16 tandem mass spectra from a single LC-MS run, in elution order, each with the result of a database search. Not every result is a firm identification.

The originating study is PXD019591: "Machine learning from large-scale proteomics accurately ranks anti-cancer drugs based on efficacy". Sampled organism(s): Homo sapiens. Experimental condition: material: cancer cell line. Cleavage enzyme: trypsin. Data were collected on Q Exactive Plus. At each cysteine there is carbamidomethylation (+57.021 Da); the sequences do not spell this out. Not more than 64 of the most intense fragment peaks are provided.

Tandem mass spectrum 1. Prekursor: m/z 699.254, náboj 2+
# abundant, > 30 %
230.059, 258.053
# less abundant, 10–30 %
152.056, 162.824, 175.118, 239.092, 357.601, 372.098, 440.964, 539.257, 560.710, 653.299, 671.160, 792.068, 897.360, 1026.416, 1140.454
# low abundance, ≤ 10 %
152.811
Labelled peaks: 175.12 (y1), 1026.42 (y8), 372.10 (b2)
Interpretation: Y[+79.9663]QCTFEGCPR [low]

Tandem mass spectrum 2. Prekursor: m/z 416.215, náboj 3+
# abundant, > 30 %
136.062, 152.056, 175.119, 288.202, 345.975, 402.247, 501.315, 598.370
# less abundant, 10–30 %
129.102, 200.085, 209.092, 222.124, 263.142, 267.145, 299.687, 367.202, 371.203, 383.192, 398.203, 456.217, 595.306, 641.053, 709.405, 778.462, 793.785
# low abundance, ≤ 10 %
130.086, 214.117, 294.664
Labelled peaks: 175.12 (y1), 288.20 (y2), 402.25 (y3), 501.32 (y4), 598.37 (y5), 299.69 (y5^2+), 371.20 (b3), 778.46 (y7-H3PO4), 214.12 (int. VN)
Interpretation: NKQPT[+79.9663]PVNIR [very high]

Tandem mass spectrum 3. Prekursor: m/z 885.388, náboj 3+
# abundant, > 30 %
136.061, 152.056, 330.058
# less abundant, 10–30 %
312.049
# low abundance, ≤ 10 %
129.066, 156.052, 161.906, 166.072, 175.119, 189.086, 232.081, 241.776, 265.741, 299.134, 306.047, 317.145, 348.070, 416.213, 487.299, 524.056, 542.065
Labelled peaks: 175.12 (y1), 487.30 (y4), 189.09 (b2), 317.15 (b3), 299.13 (b3-H2O)
Interpretation: STQIENQHQGAQDTSDLM[+15.9949]S[+79.9663]PSKR [low] / STQIENQHQGAQDTS[+79.9663]DLM[+15.9949]SPSKR [very low]
Localization is not certain.

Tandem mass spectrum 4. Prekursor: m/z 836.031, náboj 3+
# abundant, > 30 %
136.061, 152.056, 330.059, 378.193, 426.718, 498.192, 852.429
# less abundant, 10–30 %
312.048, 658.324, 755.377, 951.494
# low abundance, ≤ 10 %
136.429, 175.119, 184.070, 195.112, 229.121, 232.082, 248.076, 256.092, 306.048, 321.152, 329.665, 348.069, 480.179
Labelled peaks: 175.12 (y1), 658.32 (y7), 329.67 (y7^2+), 755.38 (y8), 378.19 (y8^2+), 852.43 (y9), 426.72 (y9^2+), 951.49 (y10), 321.15 (y7-NH3^2+), 184.07 (b3-H3PO4), 498.19 (b6-H3PO4), 195.11 (int. PP)
Interpretation: GGS[+79.9663]EGQPESSTASNSVVPPPQGGSGR [low] / GGSEGQPESSTASNS[+79.9663]VVPPPQGGSGR [very low] / GGSEGQPESSTAS[+79.9663]NSVVPPPQGGSGR [very low] / GGSEGQPES[+79.9663]STASNSVVPPPQGGSGR [very low]
Localization is not certain.

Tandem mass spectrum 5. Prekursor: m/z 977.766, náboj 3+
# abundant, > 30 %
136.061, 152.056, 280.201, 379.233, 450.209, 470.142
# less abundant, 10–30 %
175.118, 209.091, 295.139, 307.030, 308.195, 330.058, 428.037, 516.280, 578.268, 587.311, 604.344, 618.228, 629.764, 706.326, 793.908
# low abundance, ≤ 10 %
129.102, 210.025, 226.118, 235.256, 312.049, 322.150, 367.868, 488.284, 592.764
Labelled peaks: 175.12 (y1), 322.15 (y2), 450.21 (y3), 578.27 (y4), 706.33 (y5), 226.12 (b2), 604.34 (b6), 209.09 (b2-NH3), 516.28 (b5-NH3), 587.31 (b6-NH3), 308.20 (int. PPL), 379.23 (int. PPLA)
Interpretation: QPPPLAPQSPQGGVM[+15.9949]GGSNS[+79.9663]NQQQQM[+15.9949]R [low] / QPPPLAPQS[+79.9663]PQGGVM[+15.9949]GGSNSNQQQQM[+15.9949]R [very low] / QPPPLAPQSPQGGVM[+15.9949]GGS[+79.9663]NSNQQQQM[+15.9949]R [very low]
Localization is not certain.

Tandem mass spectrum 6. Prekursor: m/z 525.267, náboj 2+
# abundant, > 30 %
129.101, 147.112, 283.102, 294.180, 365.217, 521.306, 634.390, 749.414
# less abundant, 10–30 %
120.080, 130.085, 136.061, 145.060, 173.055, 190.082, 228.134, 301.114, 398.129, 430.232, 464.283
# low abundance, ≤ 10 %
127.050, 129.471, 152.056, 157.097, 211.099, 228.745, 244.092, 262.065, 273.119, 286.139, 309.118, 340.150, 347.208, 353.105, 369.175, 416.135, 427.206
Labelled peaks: none made
Interpretation: unknown

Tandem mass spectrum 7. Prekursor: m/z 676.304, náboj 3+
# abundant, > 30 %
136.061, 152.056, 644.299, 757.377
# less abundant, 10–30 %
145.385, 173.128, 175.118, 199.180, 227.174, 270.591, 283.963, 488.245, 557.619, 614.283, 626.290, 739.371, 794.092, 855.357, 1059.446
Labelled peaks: 175.12 (y1), 488.25 (y4), 855.36 (y7), 227.17 (b2), 1059.45 (b10), 644.30 (y6-H3PO4), 757.38 (y7-H3PO4), 199.18 (a2)
Interpretation: LLSSNEDDANILSS[+79.9663]PTDR [moderate] / LLSSNEDDANILS[+79.9663]SPTDR [very low]
Localization is not certain.

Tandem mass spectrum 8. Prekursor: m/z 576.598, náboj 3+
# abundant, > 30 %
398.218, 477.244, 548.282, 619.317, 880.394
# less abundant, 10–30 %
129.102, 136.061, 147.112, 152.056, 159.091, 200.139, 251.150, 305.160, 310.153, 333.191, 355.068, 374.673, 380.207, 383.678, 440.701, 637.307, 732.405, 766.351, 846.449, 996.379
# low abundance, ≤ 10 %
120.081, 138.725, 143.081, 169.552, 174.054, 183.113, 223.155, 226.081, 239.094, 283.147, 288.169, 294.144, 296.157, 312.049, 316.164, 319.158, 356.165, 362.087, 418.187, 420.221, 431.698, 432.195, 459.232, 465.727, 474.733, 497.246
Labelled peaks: 147.11 (y1), 333.19 (y2), 420.22 (y3), 477.24 (y4), 548.28 (y5), 619.32 (y6), 732.41 (y7), 846.45 (y8), 251.15 (b2), 398.22 (b3), 996.38 (b8), 129.10 (y1-H2O), 316.16 (y2-NH3), 459.23 (y4-H2O), 380.21 (b3-H2O), 223.16 (a2), 143.08 (int. AA), 120.08 (immonium F), 159.09 (immonium W)
Interpretation: HLFSS[+79.9663]TENLAAGSWK [low] / HLFS[+79.9663]STENLAAGSWK [very low] / HLFSST[+79.9663]ENLAAGSWK [very low]
Localization is not certain.

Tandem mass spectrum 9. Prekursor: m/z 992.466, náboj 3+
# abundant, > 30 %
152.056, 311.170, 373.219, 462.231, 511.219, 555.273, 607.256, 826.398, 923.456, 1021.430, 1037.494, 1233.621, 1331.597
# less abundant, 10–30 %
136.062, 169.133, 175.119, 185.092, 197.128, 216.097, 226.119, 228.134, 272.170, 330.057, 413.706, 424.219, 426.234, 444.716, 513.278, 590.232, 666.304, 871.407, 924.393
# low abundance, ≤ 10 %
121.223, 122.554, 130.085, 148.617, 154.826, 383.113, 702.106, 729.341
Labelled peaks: none made
Interpretation: not identified

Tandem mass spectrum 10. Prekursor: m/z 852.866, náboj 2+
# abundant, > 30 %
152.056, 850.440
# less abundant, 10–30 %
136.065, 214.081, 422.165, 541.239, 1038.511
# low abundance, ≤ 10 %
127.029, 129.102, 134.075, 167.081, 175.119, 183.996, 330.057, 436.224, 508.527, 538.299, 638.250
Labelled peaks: 175.12 (y1), 538.30 (y4), 850.44 (y8), 1038.51 (y10), 422.17 (b5-H3PO4)
Interpretation: [-17.0265]-QPSGS[+79.9663]FSTPGSATYVR [low] / [-17.0265]-QPS[+79.9663]GSFSTPGSATYVR [very low]
Localization is not certain.

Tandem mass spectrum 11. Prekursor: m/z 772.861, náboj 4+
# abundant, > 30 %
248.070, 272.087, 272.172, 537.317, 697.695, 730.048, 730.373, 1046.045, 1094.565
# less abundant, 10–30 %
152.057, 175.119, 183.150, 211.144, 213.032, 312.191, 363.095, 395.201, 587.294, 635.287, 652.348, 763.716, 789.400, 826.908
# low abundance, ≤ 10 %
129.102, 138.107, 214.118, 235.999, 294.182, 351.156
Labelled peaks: 175.12 (y1), 272.17 (y2), 635.29 (y5), 248.07 (b2), 363.10 (b3), 537.32 (y5-H3PO4), 652.35 (y6-H3PO4), 789.40 (y7-H3PO4), 395.20 (y7-H3PO4^2+), 1046.05 (y19-H3PO4^2+), 1094.57 (y20-H3PO4^2+), 183.15 (int. PL-CO), 211.14 (int. PL), 294.18 (int. PLT-H2O), 312.19 (int. PLT)
Interpretation: SCDEPLTPPPHSPTSMLQLIHDPVS[+79.9663]PR [high]

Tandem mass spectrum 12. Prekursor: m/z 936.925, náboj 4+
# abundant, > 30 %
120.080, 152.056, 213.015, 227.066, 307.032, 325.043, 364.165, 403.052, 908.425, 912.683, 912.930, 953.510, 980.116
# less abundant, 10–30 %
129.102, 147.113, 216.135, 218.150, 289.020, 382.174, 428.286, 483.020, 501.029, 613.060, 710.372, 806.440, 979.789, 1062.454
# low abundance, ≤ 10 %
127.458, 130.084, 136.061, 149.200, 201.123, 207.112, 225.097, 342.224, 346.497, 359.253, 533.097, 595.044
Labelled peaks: none made
Interpretation: unidentified

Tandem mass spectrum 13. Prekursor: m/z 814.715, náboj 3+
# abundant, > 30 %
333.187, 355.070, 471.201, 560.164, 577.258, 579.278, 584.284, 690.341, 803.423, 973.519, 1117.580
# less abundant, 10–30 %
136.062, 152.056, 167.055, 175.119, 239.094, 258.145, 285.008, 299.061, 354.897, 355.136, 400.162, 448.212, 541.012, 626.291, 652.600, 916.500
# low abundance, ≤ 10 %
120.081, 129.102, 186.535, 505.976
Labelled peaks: 175.12 (y1), 333.19 (y3), 448.21 (y4), 577.26 (y5), 690.34 (y6), 803.42 (y7), 916.50 (y8), 973.52 (y9), 1117.58 (y11), 400.16 (b5-H3PO4), 471.20 (b6-H3PO4), 584.28 (b7-H3PO4), 258.15 (int. LGS)
Interpretation: AGS[+79.9663]AMAIGGGGGSGTLGSGLLLEDSAR [high]

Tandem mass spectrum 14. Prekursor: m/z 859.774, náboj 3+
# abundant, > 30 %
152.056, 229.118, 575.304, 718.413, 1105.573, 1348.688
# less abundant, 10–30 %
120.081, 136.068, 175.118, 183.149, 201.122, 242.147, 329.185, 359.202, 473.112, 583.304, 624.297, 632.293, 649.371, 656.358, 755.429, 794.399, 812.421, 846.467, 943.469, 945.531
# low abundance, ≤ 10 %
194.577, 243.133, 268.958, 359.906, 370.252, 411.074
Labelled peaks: none made
Interpretation: none found

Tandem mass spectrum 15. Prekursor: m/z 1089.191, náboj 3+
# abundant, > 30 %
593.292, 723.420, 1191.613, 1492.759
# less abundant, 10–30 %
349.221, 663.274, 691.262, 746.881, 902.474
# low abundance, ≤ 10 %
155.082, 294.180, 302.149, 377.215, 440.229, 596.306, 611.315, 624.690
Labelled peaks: 723.42 (y7), 1191.61 (y12), 596.31 (y12^2+), 1492.76 (y15), 746.88 (y15^2+), 691.26 (b6), 593.29 (b6-H3PO4), 663.27 (a6), 155.08 (int. PG), 294.18 (int. PPV), 302.15 (int. PGF)
Interpretation: SET[+79.9663]PPVPPPPPYLASYPGFPENGAPGPPISR [very low] / S[+79.9663]ETPPVPPPPPYLASYPGFPENGAPGPPISR [very low] / SETPPVPPPPPY[+79.9663]LASYPGFPENGAPGPPISR [very low] / SETPPVPPPPPYLASY[+79.9663]PGFPENGAPGPPISR [very low]
Localization is not certain.

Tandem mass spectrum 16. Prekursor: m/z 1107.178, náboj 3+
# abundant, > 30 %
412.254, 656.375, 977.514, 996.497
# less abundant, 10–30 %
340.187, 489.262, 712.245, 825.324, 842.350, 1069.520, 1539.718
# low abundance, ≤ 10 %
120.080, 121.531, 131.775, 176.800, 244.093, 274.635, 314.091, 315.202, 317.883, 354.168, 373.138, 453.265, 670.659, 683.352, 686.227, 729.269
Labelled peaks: 315.20 (y3), 412.25 (y4), 656.38 (y6), 977.51 (y9), 489.26 (y9^2+), 1539.72 (y14), 996.50 (y18^2+), 729.27 (b7-H3PO4), 842.35 (b8-H3PO4), 244.09 (int. NE), 340.19 (int. PLE), 120.08 (immonium F)
Interpretation: AS[+79.9663]TDNEELLQFPLELCSDSLPSHPFPPAK [low] / AST[+79.9663]DNEELLQFPLELCSDSLPSHPFPPAK [very low]
Localization is not certain.